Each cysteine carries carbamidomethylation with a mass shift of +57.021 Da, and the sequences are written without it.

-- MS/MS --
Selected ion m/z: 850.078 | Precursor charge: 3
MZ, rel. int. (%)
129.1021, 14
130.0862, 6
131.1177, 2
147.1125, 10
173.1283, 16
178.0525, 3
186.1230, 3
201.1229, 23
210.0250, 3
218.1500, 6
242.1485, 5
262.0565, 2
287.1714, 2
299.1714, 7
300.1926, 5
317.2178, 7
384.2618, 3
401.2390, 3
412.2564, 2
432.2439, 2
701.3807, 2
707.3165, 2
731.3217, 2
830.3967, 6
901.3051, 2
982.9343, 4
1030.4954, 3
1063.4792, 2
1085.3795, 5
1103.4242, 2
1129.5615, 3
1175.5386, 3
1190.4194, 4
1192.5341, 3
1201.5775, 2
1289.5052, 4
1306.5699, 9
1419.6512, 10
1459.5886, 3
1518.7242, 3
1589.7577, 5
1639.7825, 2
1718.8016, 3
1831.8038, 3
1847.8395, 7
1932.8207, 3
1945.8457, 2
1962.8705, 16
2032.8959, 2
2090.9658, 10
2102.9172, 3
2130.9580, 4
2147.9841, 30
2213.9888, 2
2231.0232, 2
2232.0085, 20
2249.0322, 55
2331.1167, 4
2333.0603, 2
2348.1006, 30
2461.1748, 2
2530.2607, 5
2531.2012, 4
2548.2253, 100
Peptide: SLVTGKDEEAVLNECERGEDVAK - 99%
Elemental formula: C104H174N30O42S; Intensity explained: 82%; Bonds covered: 18 of 22; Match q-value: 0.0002; Neutral mass: 2547.212 Da; Stretches of unproven order: C15-E19
Fragment matches: {"129.1021": "y1-H2O", "130.0862": "y1-NH3", "147.1125": "y1", "173.1283": "a2", "186.1230": "int(GK)", "201.1229": "b2", "218.1500": "y2", "287.1714": "int(TGK)", "300.1926": "b3", "317.2178": "y3", "401.2390": "b4", "432.2439": "y4", "701.3807": "b7", "1030.4954": "b10", "1063.4792": "y9", "1129.5615": "b11", "1192.5341": "y10", "1306.5699": "y11", "1419.6512": "y12", "1518.7242": "y13", "1589.7577": "y14", "1718.8016": "y15", "1847.8395": "y16", "1945.8457": "y17-NH3", "1962.8705": "y17", "2090.9658": "y18", "2130.9580": "y19-NH3", "2147.9841": "y19", "2213.9888": "b20-H2O", "2231.0232": "y20-H2O", "2232.0085": "b20", "2249.0322": "y20", "2348.1006": "y21", "2461.1748": "y22", "2548.2253": "prec"}

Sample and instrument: Enzyme used for proteolysis: trypsin. Fragment peaks have been charge-reduced to 1+ wherever their charge could be determined.